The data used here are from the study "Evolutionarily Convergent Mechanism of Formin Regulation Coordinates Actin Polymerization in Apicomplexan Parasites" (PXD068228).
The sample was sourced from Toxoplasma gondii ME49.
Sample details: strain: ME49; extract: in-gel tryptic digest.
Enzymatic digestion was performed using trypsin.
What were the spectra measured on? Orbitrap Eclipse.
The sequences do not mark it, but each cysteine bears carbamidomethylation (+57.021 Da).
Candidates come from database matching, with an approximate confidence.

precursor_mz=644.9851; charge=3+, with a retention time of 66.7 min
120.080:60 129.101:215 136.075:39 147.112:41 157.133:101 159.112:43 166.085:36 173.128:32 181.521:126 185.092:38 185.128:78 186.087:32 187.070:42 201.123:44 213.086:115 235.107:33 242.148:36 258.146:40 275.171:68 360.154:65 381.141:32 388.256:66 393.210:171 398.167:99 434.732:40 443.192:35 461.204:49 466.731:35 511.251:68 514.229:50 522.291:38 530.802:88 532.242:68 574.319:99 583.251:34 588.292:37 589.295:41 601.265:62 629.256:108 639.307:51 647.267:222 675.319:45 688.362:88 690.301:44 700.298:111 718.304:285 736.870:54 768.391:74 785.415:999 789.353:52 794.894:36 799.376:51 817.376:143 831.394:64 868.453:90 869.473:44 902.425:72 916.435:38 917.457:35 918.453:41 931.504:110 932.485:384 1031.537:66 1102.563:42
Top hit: IAPDFTADAVM[Oxidation]PNGEIQK
ID confidence: very strong
Mods: oxidation on M11
Elemental formula: C84H133N21O29S
Error: +1.9 ppm
Matched intensity: 60%
Bonds covered: 10 of 17
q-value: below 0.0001
Protein match: Peroxiredoxin PRX3 (PRX3, A0A125YZK4)
Location: 91-108
Species: Toxoplasma gondii
Neutral mass: 1931.933 Da
Peak labels: 147.112 -> y1, 275.171 -> y2, 388.256 -> y3, 574.319 -> y5, 688.362 -> y6, 785.415 -> y7, 393.210 -> y7++, 466.731 -> y8++, 1102.563 -> y10, 185.128 -> b2, 831.394 -> b8, 902.425 -> b9, 129.101 -> y1-H2O, 258.146 -> y2-NH3, 768.391 -> y7-NH3, 868.453 -> y8-CH4SO, 434.732 -> y8-CH4SO++, 817.376 -> y15-H2O++, 157.133 -> a2, 639.307 -> p-NH3+++, 185.092 -> internal PD-CO, 187.070 -> internal AD, 213.086 -> internal PD, 242.148 -> internal IQ, 360.154 -> internal PDF, 398.167 -> internal PNGE, 461.204 -> internal PDFT, 511.251 -> internal PNGEI, 532.242 -> internal PDFTA, 647.267 -> internal PDFTAD, 120.080 -> imm(F)